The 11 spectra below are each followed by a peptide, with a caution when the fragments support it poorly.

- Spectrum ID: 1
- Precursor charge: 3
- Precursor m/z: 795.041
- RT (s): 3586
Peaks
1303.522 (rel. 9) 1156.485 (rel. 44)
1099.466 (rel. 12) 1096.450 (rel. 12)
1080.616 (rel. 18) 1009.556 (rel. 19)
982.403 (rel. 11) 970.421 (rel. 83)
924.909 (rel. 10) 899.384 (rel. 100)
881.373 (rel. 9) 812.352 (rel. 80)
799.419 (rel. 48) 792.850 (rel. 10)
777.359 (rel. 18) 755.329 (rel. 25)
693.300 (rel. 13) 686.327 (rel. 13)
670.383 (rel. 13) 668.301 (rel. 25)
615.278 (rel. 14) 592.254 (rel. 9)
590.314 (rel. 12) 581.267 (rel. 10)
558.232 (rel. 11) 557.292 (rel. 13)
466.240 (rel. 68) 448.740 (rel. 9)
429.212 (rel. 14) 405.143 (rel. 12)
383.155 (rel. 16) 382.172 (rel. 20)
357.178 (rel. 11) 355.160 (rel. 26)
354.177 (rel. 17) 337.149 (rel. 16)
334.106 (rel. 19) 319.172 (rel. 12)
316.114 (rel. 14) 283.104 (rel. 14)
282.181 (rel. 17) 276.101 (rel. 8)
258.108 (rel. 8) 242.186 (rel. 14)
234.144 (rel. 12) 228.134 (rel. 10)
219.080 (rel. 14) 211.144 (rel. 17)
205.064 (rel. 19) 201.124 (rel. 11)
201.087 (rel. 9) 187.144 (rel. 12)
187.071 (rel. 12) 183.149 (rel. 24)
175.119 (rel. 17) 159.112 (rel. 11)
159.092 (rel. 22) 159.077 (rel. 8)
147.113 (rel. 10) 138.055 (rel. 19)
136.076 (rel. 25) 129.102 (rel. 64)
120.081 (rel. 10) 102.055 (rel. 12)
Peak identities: no assignments
Peptide: unidentified

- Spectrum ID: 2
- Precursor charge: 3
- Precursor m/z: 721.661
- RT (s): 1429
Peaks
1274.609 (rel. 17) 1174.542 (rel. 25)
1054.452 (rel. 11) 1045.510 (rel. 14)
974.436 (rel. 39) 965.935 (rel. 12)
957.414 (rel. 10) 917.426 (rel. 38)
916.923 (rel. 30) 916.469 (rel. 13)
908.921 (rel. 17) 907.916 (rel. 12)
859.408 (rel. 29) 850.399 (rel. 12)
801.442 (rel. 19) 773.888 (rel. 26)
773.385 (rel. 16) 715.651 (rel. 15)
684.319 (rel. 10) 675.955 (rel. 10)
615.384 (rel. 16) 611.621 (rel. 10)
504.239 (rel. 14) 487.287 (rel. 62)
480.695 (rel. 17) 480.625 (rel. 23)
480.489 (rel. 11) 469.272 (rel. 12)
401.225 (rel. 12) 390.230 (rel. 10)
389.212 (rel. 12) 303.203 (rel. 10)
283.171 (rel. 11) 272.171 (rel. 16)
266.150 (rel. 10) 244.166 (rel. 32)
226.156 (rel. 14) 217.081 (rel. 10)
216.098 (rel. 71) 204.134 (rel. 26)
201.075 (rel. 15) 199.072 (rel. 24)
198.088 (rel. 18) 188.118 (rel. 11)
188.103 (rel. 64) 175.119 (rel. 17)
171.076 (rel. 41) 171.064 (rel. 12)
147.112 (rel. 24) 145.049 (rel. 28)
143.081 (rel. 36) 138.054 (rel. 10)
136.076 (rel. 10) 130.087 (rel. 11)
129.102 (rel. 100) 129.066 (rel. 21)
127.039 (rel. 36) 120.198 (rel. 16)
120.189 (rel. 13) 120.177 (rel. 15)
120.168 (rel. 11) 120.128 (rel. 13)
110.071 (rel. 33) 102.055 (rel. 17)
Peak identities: 129.102 -> y1-H2O | 216.098 -> b2 | 188.103 -> a2 | 487.287 -> y5 | 974.436 -> y19²⁺ | 917.426 -> y18²⁺ M+1 | 916.923 -> y18²⁺ | 859.408 -> y17²⁺ | 204.134 -> y2 | 773.888 -> y15²⁺ M+1 | 1174.542 -> y11 | 199.072 -> b2-NH3 | 147.112 -> y1 | 801.442 -> y8 | 198.088 -> b2-H2O | 102.055 -> imm(E) | 615.384 -> y6 | 773.385 -> y15²⁺ | 715.651 -> precursor-H2O³⁺ | 1045.510 -> y10 | 916.469 -> y9 | 850.399 -> y17-H2O²⁺ | 907.916 -> y18-H2O²⁺ | 401.225 -> y8²⁺ | 965.935 -> y19-NH3²⁺ | 469.272 -> y5-H2O | 130.087 -> y1-NH3 | 303.203 -> y3 | 611.621 -> y18³⁺ | 390.230 -> y4 | 217.081 -> int TD
Peptide: NTDN(deam)GDGSKVEEDGEKPSVGK
Conf.: 0.90

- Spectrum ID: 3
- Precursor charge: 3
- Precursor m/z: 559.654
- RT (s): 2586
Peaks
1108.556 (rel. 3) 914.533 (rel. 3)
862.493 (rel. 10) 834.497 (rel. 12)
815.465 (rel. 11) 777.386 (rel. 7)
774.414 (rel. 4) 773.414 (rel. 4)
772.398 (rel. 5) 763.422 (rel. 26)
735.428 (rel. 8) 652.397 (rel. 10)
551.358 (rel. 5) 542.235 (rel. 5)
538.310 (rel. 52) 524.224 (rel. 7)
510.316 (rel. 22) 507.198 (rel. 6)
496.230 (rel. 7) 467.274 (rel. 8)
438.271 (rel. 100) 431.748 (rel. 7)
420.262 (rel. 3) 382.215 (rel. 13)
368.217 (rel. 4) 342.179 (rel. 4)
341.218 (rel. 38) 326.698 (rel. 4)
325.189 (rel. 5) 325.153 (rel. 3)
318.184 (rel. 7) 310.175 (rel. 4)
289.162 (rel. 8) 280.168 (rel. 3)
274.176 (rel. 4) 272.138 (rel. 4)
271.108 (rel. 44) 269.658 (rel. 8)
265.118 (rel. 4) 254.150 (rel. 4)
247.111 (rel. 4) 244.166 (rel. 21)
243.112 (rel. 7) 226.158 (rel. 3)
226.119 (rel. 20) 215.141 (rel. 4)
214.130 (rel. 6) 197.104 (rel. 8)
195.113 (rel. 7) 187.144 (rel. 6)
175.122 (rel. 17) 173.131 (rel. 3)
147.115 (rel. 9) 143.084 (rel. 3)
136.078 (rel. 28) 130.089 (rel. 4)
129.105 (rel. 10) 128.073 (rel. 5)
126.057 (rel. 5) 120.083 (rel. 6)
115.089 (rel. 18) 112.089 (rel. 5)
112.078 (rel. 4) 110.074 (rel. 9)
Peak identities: 438.271 -> y4 | 538.310 -> b5 | 341.218 -> y3 | 136.078 -> imm(Y) | 763.422 -> b7 | 510.316 -> a5 | 244.166 -> y2 | 226.119 -> int PQ | 382.215 -> b7²⁺ | 834.497 -> a8 | 815.465 -> y7 | 862.493 -> b8 | 652.397 -> y6 | 147.115 -> y1 | 467.274 -> b4 | 735.428 -> a7 | 197.104 -> b2-NH3 | 269.658 -> b5²⁺ | 195.113 -> int PP | 431.748 -> b8²⁺ | 318.184 -> b6²⁺ | 214.130 -> b2 | 187.144 -> int TI-CO | 551.358 -> y5 | 325.189 -> int PK(fo)A | 130.089 -> y1-NH3 | 265.118 -> int YT | 254.150 -> int PK(fo) | 215.141 -> int TI | 914.533 -> y8 | 420.262 -> y4-H2O
Peptide: GRPK(fo)APQVYTIPPPK
Conf.: 0.90

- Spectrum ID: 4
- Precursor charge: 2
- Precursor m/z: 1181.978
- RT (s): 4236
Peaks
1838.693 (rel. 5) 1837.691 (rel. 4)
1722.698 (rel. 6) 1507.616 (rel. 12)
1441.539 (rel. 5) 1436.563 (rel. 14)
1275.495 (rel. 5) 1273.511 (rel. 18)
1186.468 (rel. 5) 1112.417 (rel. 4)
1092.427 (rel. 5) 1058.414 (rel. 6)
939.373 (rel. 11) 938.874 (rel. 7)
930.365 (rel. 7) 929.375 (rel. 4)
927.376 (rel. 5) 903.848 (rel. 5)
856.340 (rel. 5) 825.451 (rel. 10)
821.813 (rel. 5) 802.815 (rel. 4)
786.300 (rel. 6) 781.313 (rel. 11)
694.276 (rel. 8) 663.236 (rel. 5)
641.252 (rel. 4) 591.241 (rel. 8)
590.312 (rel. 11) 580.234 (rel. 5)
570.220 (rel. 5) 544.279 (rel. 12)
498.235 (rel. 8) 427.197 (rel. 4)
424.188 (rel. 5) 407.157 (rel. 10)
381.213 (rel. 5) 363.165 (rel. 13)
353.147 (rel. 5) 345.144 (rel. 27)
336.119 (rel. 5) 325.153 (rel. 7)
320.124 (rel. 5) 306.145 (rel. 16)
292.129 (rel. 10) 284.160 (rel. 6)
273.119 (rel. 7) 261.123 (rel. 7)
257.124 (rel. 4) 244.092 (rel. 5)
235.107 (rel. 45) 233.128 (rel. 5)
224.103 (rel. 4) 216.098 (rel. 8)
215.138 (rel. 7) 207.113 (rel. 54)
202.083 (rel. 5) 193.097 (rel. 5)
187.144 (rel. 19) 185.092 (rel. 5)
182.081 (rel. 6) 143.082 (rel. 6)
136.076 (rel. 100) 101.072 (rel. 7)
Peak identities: no assignments
Peptide: unassigned

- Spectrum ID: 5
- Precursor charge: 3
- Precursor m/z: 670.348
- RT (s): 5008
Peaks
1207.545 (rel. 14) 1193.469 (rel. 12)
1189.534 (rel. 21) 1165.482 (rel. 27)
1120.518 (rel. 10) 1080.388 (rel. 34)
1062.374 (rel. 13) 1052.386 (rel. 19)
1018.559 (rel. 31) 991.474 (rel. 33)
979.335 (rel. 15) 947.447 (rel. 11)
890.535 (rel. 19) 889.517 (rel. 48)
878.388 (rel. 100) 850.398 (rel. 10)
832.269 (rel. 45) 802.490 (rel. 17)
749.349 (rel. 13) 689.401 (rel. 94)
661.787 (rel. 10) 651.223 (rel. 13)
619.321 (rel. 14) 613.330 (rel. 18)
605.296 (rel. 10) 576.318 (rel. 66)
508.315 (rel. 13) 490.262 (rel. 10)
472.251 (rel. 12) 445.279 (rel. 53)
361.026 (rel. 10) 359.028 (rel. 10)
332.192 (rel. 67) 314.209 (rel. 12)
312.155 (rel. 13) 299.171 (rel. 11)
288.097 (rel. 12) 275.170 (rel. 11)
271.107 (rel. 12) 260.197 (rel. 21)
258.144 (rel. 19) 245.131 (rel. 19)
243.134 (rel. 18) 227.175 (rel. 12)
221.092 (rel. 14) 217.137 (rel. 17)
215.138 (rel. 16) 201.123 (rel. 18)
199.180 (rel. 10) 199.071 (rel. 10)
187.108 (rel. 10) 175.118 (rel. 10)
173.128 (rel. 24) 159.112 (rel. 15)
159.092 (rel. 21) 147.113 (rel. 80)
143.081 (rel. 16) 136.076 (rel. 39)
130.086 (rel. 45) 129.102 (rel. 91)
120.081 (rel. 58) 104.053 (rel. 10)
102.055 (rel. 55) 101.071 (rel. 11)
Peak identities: 878.388 -> b8 | 689.401 -> y6 | 129.102 -> y1-H2O | 147.113 -> y1 | 332.192 -> y3 | 576.318 -> y5 | 120.081 -> imm(F) | 102.055 -> imm(E) | 445.279 -> y4 | 889.517 -> y8 | 130.086 -> y1-NH3 | 991.474 -> b9 | 1018.559 -> y9 | 173.128 -> int SI-CO | 1189.534 -> b11-H2O | 245.131 -> int IM | 258.144 -> y2-NH3 | 201.123 -> int SI | 243.134 -> int EI | 217.137 -> int IM-CO | 802.490 -> y7 | 215.138 -> int EI-CO | 1207.545 -> b11 | 749.349 -> b7 | 472.251 -> b4-H2O | 227.175 -> int II | 314.209 -> int SII | 299.171 -> int LGQ | 275.170 -> y2 | 101.071 -> imm(Q) | 1120.518 -> b10 | 850.398 -> a8 | 104.053 -> imm(M) | 605.296 -> b5 | 199.180 -> int II-CO | 490.262 -> b4
Peptide: KVFN(deam)DSGEIESIIMLGQK
Conf.: 0.95

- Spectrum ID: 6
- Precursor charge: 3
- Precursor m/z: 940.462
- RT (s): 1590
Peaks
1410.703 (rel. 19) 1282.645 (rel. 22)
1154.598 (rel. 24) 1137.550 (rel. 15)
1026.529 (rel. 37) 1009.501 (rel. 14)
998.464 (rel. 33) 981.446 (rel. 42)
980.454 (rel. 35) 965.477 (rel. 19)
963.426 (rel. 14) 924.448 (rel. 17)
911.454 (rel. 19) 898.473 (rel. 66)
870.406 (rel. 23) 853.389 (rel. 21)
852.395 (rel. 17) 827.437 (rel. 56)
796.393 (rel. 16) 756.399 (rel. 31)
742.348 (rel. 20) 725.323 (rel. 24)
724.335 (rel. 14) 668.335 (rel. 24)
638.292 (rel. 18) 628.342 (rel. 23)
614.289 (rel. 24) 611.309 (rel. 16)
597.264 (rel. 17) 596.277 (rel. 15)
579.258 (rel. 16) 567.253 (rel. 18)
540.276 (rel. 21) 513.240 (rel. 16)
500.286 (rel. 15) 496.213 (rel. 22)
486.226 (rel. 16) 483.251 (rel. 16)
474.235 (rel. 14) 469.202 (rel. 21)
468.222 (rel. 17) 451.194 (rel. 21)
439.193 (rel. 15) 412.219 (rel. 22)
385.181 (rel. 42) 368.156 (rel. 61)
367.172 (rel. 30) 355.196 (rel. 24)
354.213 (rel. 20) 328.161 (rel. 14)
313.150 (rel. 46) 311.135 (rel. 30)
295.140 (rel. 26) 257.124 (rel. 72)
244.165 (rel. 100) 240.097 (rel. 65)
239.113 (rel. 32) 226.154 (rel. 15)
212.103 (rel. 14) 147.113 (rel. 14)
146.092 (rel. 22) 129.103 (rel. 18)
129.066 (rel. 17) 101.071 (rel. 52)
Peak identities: 244.165 -> y2 | 257.124 -> b2 | 898.473 -> y8 | 240.097 -> b2-NH3 | 368.156 -> b4-NH3 | 827.437 -> y7 | 101.071 -> a1 | 313.150 -> int QPS | 981.446 -> b9-NH3 | 385.181 -> b4 | 1026.529 -> y9 | 980.454 -> b9-H2O | 998.464 -> b9 | 239.113 -> b2-H2O | 756.399 -> y6 | 367.172 -> b4-H2O | 311.135 -> b3-NH3 | 295.140 -> int QPS-H2O | 614.289 -> b6 | 355.196 -> y3-NH3 | 1154.598 -> y10 | 668.335 -> int PSQVQQ | 725.323 -> b7-NH3 | 628.342 -> y5 | 870.406 -> b8 | 412.219 -> int PSQV | 1282.645 -> y11 | 469.202 -> b5-NH3 | 540.276 -> int PSQVQ | 742.348 -> b7 | 354.213 -> y3-H2O | 911.454 -> y16²⁺ | 1410.703 -> y12 | 129.103 -> y1-H2O | 597.264 -> b6-NH3 | 129.066 -> int AG | 468.222 -> b5-H2O | 852.395 -> b8-H2O | 483.251 -> y4-NH3 | 611.309 -> y5-NH3 | 486.226 -> b5 | 513.240 -> int QQQQ | 226.154 -> y2-H2O | 596.277 -> b6-H2O | 500.286 -> y4 | 1009.501 -> y9-NH3 | 147.113 -> y1 | 724.335 -> b7-H2O | 328.161 -> b3
Peptide: QQAGTQQQQPSQVQQQQAAQQQQPK
Conf.: 0.99

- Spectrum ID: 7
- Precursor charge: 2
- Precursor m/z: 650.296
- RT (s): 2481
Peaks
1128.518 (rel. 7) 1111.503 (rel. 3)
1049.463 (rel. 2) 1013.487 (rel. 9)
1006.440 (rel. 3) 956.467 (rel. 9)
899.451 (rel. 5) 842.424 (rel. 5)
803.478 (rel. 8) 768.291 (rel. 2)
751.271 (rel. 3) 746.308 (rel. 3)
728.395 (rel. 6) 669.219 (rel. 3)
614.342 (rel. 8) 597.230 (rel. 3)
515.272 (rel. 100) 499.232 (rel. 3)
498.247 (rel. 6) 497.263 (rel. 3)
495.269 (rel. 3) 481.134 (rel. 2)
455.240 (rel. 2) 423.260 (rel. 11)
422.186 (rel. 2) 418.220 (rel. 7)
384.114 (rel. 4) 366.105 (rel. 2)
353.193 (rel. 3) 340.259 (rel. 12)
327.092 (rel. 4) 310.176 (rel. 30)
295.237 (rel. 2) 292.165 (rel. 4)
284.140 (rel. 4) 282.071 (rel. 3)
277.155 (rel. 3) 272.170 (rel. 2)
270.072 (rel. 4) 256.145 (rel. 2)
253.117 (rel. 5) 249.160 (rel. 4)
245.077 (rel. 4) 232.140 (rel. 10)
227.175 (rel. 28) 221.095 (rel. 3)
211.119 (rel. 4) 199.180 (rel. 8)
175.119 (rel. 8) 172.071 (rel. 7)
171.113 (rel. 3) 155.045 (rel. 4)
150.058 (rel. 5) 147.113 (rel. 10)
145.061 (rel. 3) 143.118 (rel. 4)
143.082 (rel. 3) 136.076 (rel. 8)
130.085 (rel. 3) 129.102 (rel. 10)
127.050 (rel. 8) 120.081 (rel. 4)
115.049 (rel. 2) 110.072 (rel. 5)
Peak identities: 515.272 -> y4 | 232.140 -> y2 | 956.467 -> y9 | 1013.487 -> y10 | 614.342 -> y5 | 175.119 -> y1 | 1128.518 -> y11 | 172.071 -> b2 | 418.220 -> y3 | 498.247 -> y4-NH3 | 899.451 -> y8 | 842.424 -> y7 | 270.072 -> b3-NH3 | 155.045 -> b2-NH3 | 284.140 -> int PW | 384.114 -> b5-NH3 | 327.092 -> b4-NH3 | 497.263 -> y4-H2O | 669.219 -> b8-NH3 | 768.291 -> b9-NH3 | 115.049 -> int GG | 256.145 -> int PW-CO
Peptide: GNN(deam)GGGNNVPWGR
Conf.: 0.99

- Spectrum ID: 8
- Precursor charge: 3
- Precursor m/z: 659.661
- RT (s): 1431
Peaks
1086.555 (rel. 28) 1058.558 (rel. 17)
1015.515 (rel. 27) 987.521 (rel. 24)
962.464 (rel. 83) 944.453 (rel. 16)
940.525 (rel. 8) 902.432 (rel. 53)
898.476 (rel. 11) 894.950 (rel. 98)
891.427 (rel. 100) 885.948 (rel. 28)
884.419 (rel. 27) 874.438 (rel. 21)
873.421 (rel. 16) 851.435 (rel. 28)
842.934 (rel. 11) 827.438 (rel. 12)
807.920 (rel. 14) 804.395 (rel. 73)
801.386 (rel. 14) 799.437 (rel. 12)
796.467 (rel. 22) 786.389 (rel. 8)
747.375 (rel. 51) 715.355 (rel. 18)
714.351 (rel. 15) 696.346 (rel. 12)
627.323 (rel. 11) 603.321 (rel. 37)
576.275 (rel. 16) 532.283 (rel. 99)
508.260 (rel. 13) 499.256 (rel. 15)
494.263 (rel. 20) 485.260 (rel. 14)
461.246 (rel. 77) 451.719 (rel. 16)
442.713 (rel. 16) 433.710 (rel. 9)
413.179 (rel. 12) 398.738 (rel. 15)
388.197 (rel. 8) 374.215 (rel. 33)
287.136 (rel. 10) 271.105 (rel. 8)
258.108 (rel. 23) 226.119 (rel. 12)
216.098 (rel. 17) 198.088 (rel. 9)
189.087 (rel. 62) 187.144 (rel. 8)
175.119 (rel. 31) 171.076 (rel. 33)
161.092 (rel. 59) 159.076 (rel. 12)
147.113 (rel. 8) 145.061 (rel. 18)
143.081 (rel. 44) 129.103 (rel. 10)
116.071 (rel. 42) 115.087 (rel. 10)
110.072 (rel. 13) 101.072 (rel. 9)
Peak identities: 891.427 -> y11 | 532.283 -> y6 | 894.950 -> y20²⁺ | 962.464 -> y12 | 461.246 -> y5 | 804.395 -> y10 | 189.087 -> b2 | 161.092 -> a2 | 902.432 -> b9 | 747.375 -> y9 | 143.081 -> int AA | 603.321 -> y7 | 171.076 -> b2-H2O | 374.215 -> y4 | 175.119 -> y1 | 851.435 -> y19²⁺ | 1086.555 -> b11 | 885.948 -> y20-H2O²⁺ | 884.419 -> b9-H2O | 1015.515 -> b10 | 987.521 -> a10 | 258.108 -> b3-H2O | 874.438 -> a9 | 145.061 -> int SG | 1058.558 -> a11 | 216.098 -> int ASG | 576.275 -> b6 | 451.719 -> b9²⁺ | 442.713 -> b9-H2O²⁺ | 873.421 -> y11-H2O | 944.453 -> y12-H2O | 714.351 -> b16-H2O²⁺ | 499.256 -> b10-H2O²⁺ | 801.386 -> b8 | 807.920 -> y18²⁺ | 508.260 -> b10²⁺ | 226.119 -> int PQ | 159.076 -> int AS | 287.136 -> int SGAA | 115.087 -> int AA-CO | 198.088 -> int ASG-H2O | 101.072 -> imm(Q) | 388.197 -> int SSGR | 786.389 -> y10-H2O
Peptide: STSSGRPQTIASGSGAASGAAR
Conf.: 0.75
Next best: another sequence or form - 0.25

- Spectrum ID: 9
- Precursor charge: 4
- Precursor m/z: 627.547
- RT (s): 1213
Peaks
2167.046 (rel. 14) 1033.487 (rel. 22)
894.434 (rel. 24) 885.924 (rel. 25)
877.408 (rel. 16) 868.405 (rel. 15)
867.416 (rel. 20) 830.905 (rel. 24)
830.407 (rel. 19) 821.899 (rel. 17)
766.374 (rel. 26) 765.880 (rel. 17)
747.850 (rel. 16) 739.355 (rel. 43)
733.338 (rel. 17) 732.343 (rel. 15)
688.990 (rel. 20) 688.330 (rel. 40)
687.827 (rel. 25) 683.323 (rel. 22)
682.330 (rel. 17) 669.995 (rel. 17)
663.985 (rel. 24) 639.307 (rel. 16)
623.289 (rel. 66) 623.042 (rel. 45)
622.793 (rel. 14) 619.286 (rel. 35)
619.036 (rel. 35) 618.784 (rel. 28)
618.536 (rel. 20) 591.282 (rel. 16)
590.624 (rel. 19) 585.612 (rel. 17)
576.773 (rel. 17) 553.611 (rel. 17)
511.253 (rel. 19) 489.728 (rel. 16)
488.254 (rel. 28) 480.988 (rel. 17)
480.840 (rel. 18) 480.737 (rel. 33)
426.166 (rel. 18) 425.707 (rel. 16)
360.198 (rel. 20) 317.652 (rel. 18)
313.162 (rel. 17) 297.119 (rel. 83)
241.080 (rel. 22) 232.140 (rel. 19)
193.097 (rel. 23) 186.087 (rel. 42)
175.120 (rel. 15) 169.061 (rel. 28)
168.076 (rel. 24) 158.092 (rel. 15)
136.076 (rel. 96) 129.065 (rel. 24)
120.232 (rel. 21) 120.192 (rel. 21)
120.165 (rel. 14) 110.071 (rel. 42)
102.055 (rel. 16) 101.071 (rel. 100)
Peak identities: 101.071 -> a1 | 136.076 -> imm(Y) | 297.119 -> b3-NH3 | 623.289 -> precursor-NH3⁴⁺ | 623.042 -> precursor-H2O⁴⁺ | 739.355 -> y7 | 110.071 -> imm(H) | 186.087 -> b2 | 688.330 -> y13²⁺ M+1 | 169.061 -> b2-NH3 | 488.254 -> y4 | 766.374 -> y14²⁺ | 885.924 -> y16-NH3²⁺ | 687.827 -> y13²⁺ | 168.076 -> b2-H2O | 894.434 -> y16²⁺ | 830.905 -> y15²⁺ M+1 | 360.198 -> y3 | 688.990 -> y19³⁺ | 867.416 -> y8 | 232.140 -> y2 | 511.253 -> y14³⁺ | 830.407 -> y15²⁺ | 426.166 -> b4-NH3 | 669.995 -> y18³⁺ | 682.330 -> y6 | 313.162 -> y5²⁺ | 821.899 -> y15-NH3²⁺ | 489.728 -> y9-NH3²⁺ | 102.055 -> imm(E) | 639.307 -> y12²⁺ | 175.120 -> y1 | 158.092 -> a2
Peptide: QGQEGGYQQR(cit)PPGQQQGGHQQGR
Conf.: 0.65
Next best: QGQEGGYQQ(deam)RPPGQQQGGHQQGR - 0.10; QGQEGGYQQRPPGQQ(deam)QGGHQQGR - 0.05; QGQEGGYQQRPPGQ(deam)QQGGHQQGR - 0.05
Same sequence; the site is what is uncertain.

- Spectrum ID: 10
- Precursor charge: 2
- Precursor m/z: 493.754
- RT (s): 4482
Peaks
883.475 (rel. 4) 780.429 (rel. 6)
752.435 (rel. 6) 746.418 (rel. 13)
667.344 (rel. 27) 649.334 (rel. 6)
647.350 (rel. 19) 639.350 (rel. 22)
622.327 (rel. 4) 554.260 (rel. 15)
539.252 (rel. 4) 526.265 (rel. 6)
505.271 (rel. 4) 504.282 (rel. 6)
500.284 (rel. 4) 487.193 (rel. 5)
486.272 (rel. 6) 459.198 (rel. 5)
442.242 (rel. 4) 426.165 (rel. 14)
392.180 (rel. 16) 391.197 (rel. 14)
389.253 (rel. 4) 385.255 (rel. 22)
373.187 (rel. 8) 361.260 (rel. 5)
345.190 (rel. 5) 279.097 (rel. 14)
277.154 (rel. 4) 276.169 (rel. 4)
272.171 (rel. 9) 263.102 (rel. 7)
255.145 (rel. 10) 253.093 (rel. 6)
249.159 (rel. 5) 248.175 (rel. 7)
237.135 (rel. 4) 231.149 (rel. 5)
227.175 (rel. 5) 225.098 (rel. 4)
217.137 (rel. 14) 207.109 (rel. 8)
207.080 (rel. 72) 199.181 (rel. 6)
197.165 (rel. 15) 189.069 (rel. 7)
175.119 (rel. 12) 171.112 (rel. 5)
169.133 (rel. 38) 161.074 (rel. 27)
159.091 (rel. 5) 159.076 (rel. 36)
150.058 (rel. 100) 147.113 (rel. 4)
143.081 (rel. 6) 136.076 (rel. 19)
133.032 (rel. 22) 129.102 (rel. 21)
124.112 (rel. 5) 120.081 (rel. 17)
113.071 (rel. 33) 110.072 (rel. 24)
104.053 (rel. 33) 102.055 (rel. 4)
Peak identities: 150.058 -> y1 | 207.080 -> y2 | 104.053 -> imm(M) | 667.344 -> b5 | 639.350 -> a5 | 136.076 -> imm(Y) | 120.081 -> imm(F) | 392.180 -> int DYL | 554.260 -> b4 | 391.197 -> b3 | 426.165 -> int FDY | 373.187 -> b3-H2O | 248.175 -> a2 | 189.069 -> y2-H2O | 752.435 -> a6 | 526.265 -> a4 | 649.334 -> b5-H2O | 780.429 -> b6 | 276.169 -> b2 | 539.252 -> int FDYL
Peptide: KFDYLLGM
Conf.: 0.99

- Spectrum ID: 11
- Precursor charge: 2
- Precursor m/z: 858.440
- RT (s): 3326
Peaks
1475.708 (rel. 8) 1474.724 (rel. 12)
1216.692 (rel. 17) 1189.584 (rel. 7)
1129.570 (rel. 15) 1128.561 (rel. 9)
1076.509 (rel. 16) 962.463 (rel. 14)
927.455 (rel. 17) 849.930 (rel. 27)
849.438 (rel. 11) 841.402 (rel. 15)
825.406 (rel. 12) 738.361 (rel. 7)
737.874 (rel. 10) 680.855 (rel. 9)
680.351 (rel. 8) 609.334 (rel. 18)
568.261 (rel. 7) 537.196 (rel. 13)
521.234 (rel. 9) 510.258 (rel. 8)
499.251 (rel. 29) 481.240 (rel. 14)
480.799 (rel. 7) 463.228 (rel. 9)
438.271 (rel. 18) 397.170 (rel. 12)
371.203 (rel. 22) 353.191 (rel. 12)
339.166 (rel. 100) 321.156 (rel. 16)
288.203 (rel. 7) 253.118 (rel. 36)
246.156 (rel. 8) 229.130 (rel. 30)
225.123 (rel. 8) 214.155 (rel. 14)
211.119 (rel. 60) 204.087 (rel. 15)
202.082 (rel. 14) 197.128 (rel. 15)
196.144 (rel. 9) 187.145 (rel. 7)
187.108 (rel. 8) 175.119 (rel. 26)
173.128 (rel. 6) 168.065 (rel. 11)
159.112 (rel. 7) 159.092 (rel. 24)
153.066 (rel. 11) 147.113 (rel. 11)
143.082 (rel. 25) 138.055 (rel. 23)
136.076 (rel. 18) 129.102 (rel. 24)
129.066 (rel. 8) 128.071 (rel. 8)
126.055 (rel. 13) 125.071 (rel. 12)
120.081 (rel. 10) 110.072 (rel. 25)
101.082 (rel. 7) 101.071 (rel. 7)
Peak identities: 339.166 -> b3-H2O | 849.930 -> precursor-NH3²⁺ | 175.119 -> y1 | 110.072 -> imm(H) | 609.334 -> y5 | 136.076 -> imm(Y) | 1076.509 -> y9 | 962.463 -> y8 | 214.155 -> a2 | 825.406 -> y7 | 397.170 -> b4-NH3 | 1474.724 -> y13 | 849.438 -> precursor-H2O²⁺ | 737.874 -> y13²⁺ | 680.855 -> y12²⁺ M+1 | 680.351 -> y12²⁺ | 225.123 -> b2-NH3 | 510.258 -> b5-NH3 | 101.071 -> a1 | 288.203 -> y2 | 1189.584 -> y10
Peptide: QIN(deam)GLLNHTDSAYIR
Conf.: 0.90

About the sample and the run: Sample: Drosophila melanogaster. enzyme=trypsin. Setup: Q Exactive, HCD.